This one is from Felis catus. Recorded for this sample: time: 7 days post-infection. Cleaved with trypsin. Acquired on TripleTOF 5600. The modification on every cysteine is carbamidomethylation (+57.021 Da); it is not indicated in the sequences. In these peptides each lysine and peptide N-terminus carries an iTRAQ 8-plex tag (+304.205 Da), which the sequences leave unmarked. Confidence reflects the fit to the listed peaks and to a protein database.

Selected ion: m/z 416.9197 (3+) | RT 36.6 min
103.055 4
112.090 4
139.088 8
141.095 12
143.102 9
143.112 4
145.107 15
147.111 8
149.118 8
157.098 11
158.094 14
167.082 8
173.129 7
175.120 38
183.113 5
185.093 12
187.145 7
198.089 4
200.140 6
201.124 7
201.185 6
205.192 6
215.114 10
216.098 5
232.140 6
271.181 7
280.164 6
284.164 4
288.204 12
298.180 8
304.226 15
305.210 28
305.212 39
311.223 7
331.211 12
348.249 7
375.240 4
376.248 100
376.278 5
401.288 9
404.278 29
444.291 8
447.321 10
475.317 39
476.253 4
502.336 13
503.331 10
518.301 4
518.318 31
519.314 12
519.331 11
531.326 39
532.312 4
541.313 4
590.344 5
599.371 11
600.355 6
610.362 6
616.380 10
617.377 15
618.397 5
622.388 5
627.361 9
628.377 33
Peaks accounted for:
y(1)+ +R: 175.120
y(2)+ +I: 288.204
y(3)+ +L: 401.288
b(1)+ +V: 404.278
b(2)+ +D: 519.314
y(1)-NH3+: 158.094
y(2)-NH3+: 271.181
intact tag: 305.212
Candidate: VDITDLIR, 90%
Molecular formula: C48[13C]7H97N14[15N]O17; Monoisotopic mass: 1247.7392 Da; Explained intensity: 20%; Residues the ladder does not order: I3-D5